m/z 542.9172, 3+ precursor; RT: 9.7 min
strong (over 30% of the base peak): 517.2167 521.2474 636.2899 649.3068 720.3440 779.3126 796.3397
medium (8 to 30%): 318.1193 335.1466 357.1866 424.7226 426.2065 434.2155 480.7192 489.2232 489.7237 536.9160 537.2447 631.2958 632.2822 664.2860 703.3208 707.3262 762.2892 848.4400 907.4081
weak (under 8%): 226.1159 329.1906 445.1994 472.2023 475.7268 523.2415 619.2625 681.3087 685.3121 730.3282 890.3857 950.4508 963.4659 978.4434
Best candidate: RAEC(cam)FDKAQSVC(cam)R
Assignment confidence: confident, 99%
Calculated mass: 1625.7402 Da
Cleavages seen: 9 of 12
Taxon: Mus musculus
Stretches of unproven order: R1-E3, C12-R13
What each peak is:
779.3126 b6
720.3440 y6
649.3068 y5
521.2474 y4
517.2167 b4
636.2899 a5
632.2822 y5-NH3
664.2860 b5
489.7237 b8^2
357.1866 b3
480.7192 b8-H2O^2
318.1193 y2-NH3
907.4081 b7
434.2155 y3
537.2447 precursor-NH3^3
762.2892 b6-NH3
335.1466 y2
703.3208 y6-NH3
848.4400 y7
489.2232 a4
536.9160 precursor-H2O^3
424.7226 y7^2
631.2958 y5-H2O
963.4659 y8
329.1906 a3
978.4434 b8
950.4508 a8
445.1994 b7-H2O^2
890.3857 b7-NH3

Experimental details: Species of origin: Mus musculus. The sample: material: spleen macrophages; health: beta-thalassemia; genotype: Hbbth3/+ (heterozygous beta1/beta2 globin deletion). Enzyme: trypsin. The instrument used was timsTOF Pro 2.